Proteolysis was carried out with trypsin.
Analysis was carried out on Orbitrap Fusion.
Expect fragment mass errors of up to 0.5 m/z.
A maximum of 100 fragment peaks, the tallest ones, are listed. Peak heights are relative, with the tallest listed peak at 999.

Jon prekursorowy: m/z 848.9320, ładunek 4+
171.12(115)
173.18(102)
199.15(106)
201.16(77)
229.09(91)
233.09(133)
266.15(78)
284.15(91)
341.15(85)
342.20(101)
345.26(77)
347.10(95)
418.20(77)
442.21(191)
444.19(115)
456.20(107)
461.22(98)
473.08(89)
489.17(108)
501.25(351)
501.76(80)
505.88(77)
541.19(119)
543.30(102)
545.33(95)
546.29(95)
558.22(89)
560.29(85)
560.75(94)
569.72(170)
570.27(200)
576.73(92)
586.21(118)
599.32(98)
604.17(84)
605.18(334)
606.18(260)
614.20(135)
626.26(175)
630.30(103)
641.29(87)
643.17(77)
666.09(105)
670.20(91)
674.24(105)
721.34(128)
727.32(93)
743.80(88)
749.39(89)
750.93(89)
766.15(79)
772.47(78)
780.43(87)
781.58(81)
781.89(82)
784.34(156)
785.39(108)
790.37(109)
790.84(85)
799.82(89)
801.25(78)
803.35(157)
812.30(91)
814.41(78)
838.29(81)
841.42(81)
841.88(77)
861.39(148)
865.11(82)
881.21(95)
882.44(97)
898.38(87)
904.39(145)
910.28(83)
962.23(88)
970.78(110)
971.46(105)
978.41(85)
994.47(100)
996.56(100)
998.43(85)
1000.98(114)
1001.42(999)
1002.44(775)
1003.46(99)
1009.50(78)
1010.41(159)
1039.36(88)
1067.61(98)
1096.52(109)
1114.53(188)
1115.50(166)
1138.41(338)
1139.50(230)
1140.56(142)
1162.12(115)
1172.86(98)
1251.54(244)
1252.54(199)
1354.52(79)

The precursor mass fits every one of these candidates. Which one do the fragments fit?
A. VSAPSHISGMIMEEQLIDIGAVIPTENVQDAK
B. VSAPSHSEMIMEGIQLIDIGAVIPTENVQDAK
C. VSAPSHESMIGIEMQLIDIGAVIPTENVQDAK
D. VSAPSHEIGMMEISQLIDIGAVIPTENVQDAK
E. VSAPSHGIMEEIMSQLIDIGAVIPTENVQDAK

Choose E, VSAPSHGIMEEIMSQLIDIGAVIPTENVQDAK.

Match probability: 98%
Peak assignments: 201.16 y(2)-NH3, 442.21 b(5), 444.19 y(4)-NH3, 461.22 y(4), 501.25 y(9)²⁺, 560.29 y(5), 569.72 b(11)²⁺, 626.26 b(12)²⁺, 674.24 y(6), 721.34 a(8), 749.39 b(8), 803.35 y(7), 841.88 y(16)²⁺, 898.38 y(17)²⁺, 904.39 y(8), 1001.42 y(9), 1002.44 y(9) iso1, 1009.50 b(10), 1096.52 y(10)-H2O, 1114.53 y(10), 1115.50 y(10) iso1, 1138.41 b(11), 1139.50 b(11) iso1, 1251.54 b(12), 1252.54 b(12) iso1, 1354.52 a(13)